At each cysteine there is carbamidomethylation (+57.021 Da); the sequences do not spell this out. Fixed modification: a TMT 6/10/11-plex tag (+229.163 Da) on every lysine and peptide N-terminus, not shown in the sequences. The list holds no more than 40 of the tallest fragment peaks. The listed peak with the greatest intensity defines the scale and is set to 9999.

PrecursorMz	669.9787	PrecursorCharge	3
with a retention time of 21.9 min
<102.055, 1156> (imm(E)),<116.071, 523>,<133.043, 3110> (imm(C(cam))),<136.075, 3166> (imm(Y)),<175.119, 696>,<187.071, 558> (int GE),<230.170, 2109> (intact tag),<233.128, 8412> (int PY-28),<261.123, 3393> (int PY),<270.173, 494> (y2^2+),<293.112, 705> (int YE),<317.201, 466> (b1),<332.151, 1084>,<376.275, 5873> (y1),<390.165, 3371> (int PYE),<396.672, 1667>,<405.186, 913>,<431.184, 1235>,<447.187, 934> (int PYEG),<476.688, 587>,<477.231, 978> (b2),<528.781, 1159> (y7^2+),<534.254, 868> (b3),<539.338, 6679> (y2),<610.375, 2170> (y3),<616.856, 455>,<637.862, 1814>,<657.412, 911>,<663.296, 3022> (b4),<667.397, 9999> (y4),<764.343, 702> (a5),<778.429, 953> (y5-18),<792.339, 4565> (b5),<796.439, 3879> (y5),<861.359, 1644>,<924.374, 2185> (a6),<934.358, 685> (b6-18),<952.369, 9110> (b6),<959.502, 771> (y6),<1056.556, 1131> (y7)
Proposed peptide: SCGEECPYEGAYK (confidence 99%)
Modifications: only the fixed ones
Monoisotopic mass: 2006.9120 Da
Error: +1.2 ppm
Share of listed intensity explained: 88%
Backbone bonds with an ion: 12 of 12
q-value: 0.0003
Organism: Oceanidesulfovibrio marinus
Measured neutral mass: 2006.914 Da
Specificity: one end was not made by the enzyme
Residues whose order the peaks leave open: none

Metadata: Species of origin: Oceanidesulfovibrio marinus. Sample conditions: run type: fraction series; strain: CS1; material: cells. For digestion, trypsin was used. The instrument in this experiment was Q Exactive Plus; ions were fragmented by HCD.